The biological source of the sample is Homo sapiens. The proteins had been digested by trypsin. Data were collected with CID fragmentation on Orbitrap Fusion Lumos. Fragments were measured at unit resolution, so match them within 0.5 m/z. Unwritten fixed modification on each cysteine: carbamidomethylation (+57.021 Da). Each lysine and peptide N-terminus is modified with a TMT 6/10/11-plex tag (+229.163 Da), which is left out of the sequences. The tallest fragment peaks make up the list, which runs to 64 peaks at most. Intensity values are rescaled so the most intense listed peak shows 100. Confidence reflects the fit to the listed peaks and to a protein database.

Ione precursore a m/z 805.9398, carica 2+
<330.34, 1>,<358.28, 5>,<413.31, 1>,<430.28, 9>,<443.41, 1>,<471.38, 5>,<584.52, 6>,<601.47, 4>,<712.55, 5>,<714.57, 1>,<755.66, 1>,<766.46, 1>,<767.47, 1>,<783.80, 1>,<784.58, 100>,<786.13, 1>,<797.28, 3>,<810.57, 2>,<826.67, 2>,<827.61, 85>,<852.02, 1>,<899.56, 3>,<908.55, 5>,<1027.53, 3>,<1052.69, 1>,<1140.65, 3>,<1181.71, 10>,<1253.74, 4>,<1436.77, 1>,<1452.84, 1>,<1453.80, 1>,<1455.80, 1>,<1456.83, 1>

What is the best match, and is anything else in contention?
- QLLQDPQEPSAR - 99%

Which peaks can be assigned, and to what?
y4+ = 430.28 | y7+ = 784.58 | y8+ = 899.56 | y9+ = 1027.53 | y10+ = 1140.65 | y11+ = 1253.74 | b1+ = 358.28 | b2+ = 471.38 | b3+ = 584.52 | b4+ = 712.55 | b5+ = 827.61 | b7+ = 1052.69 | b8+ = 1181.71 | y7-H2O+ = 766.46 | b5-NH3+ = 810.57 | a1+ = 330.34 | a2+ = 443.41 | p-H2O++ = 797.28

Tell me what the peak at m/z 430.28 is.
m/z: 430.28 | Ion: y4+ | Description: the last 4 residues (PSAR), charge 1+

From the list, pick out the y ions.
y4, y7, y8, y9, y10 and y11.

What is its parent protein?
rRNA methyltransferase 1, mitochondrial (MRM1, Q6IN84), residues 318 to 329.

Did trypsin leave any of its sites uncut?
Missed sites: 0.